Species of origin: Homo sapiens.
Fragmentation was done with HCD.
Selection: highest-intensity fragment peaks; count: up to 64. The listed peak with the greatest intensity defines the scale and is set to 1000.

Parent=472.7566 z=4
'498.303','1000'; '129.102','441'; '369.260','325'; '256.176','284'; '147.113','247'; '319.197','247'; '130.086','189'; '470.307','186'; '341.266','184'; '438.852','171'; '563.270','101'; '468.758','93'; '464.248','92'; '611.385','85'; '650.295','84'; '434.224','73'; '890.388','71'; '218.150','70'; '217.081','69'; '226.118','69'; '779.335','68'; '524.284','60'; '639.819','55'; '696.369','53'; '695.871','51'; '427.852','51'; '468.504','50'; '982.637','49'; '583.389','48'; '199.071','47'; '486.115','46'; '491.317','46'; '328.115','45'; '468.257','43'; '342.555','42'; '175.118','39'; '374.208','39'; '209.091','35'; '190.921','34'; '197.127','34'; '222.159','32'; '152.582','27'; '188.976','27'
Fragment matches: 147.113: y1 +K, 218.150: y2 +A, 319.197: y3 +T, 434.224: y4 +D, 563.270: y5 +E, 650.295: y6 +S, 779.335: y7 +E, 695.871: y12++, 464.248: y12+++, 256.176: b2 +RV, 369.260: b3 +L, 498.303: b4 +E, 611.385: b5 +L, 491.317: b8++ +NKK, 129.102: y1-H2O, 130.086: y1-NH3, 341.266: a3, 470.307: a4, 583.389: a5, 468.257: prec-H2O++++, 468.504: prec-NH3++++, 199.071: int. ES-H2O, 217.081: int. ES, 468.758: prec-NH3++++ 13C, 696.369: y12++ 13C
Leading candidate: RVLELNKKQESEDTAK
Estimated probability: 0.99
Molecular formula: C79H138N24O29; Explained intensity: 82%; Bonds covered: 12 of 15; Observed mass: 1886.997 Da; Order not fixed by the main ion series: R1-V2, N6-K8